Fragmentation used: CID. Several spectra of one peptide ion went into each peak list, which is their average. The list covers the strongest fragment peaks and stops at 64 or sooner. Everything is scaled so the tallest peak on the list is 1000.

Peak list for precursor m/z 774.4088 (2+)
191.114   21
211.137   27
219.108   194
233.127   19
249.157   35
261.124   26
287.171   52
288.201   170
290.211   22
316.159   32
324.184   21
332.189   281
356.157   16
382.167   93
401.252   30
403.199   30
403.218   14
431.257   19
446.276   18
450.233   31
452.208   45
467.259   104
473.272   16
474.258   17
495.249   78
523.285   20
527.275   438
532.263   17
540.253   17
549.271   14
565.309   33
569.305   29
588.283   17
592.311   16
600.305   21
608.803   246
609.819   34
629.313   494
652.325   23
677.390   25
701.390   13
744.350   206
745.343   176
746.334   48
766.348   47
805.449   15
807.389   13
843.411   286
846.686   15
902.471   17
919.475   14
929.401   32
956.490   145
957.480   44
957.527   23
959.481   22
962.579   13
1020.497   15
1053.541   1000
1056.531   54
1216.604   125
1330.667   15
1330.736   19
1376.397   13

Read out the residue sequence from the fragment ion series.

A precursor at m/z 774.4088 with charge 2+ means a neutral mass of 1546.803 Da.

y series, read from the C-terminus, starting from water plus a proton (19.018):
y2 288.201: +269.183 = a gap that could be L/I + R
y3 403.218: +115.017 = D
y4 532.263: +129.045 = E
y5 629.313: +97.050 = P
y6 744.350: +115.037 = D
y7 843.411: +99.061 = V
y8 956.490: +113.079 = L/I
y9 1053.541: +97.051 = P
y10 1216.604: +163.063 = Y
Taking the last y ion from MH+ leaves 331.21 = a stretch of undetermined residues

From a start of one proton (1.007), the b ions read from the N-terminal end:
b2 219.108: +218.101 = a gap that could be A + F
b3 332.189: +113.081 = L/I
b4 495.249: +163.060 = Y
b5 592.311: +97.062 = P
b ion 919.475: +327.164 = a stretch of undetermined residues

These steps get as far as {218.101}LYPLVDPED{269.183}, leaving the gaps open. L is written for L/I.

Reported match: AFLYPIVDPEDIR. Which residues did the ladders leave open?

218.101 Da is AF, whose residues add up to 218.106.
269.183 Da is IR, whose residues add up to 269.185.
The whole peptide comes to 1546.803 Da, against 1546.803 measured.

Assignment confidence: 99%
Annotated peaks: 191.11 = a2, 211.14 = internal-PI, 219.11 = b2, 288.20 = y2, 332.19 = b3, 403.22 = y3, 467.26 = a4, 473.27 = internal-YPIV, 495.25 = b4, 527.28 = y9++, 532.26 = y4, 592.31 = b5, 600.31 = y10-NH3++, 608.80 = y10++, 629.31 = y5, 744.35 = y6, 745.34 = y6 isotope, 746.33 = y6 2nd isotope, 843.41 = y7, 919.48 = b8, 956.49 = y8, 957.48 = y8 isotope, 1053.54 = y9, 1216.60 = y10